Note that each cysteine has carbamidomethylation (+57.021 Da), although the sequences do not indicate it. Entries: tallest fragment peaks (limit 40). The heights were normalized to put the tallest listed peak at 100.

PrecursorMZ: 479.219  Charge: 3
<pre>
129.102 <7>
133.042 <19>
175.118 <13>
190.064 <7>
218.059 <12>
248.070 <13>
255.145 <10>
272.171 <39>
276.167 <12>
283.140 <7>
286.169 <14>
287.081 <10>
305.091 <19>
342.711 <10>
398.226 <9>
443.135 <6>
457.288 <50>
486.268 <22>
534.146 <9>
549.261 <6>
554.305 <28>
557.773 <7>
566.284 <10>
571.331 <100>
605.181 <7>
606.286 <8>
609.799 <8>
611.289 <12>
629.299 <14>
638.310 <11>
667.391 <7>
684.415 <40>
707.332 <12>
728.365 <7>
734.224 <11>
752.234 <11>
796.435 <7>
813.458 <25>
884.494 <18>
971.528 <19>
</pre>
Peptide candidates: {"CGSCSAEINGKPR": "very strong, 99%"}
PTMs: only the fixed ones
Chemical formula: C55H94N20O21S2
Explained intensity: 88%
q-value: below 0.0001
Source protein: Probable succinate dehydrogenase [iron-sulfur subunit] (Succinic dehydrogenase) (Rv0247c, O53669)
Position in protein: 58-70
Neutral mass: 1434.635 Da
Order not fixed by the main ion series: G10-K11
Fragment annotation: 133.04 [a(1)] | 175.12 [y(1)] | 190.06 [a(2)] | 218.06 [b(2)] | 248.07 [int SC] | 255.15 [y(2)-NH3] | 272.17 [y(2)] | 286.17 [y(5) 2+] | 287.08 [b(3)-H2O] | 305.09 [b(3)] | 342.71 [y(6) 2+] | 398.23 [y(7)-H2O 2+] | 457.29 [y(4)] | 486.27 [y(9) 2+] | 534.15 [b(5)-H2O] | 554.31 [y(5)-NH3] | 557.77 [y(10)-NH3 2+] | 566.28 [y(10) 2+] | 571.33 [y(5)] | 605.18 [b(6)-H2O] | 609.80 [y(11) 2+] | 629.30 [y(12)-H2O 2+] | 638.31 [y(12) 2+] | 667.39 [y(6)-NH3] | 684.42 [y(6)] | 734.22 [b(7)-H2O] | 752.23 [b(7)] | 796.44 [y(7)-NH3] | 813.46 [y(7)] | 884.49 [y(8)] | 971.53 [y(9)]
Probably co-isolated: RGGGEATVTGSADTR [z=3] - 276.17 [y(2)] | 549.26 [y(5)] | 606.29 [y(6)] | 707.33 [y(7)] | 728.37 [b(8)]

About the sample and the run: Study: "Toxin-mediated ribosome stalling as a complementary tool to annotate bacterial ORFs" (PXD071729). This sample is of Mycobacterium tuberculosis H37Rv origin. Protease: trypsin. The spectra were recorded on Orbitrap Eclipse.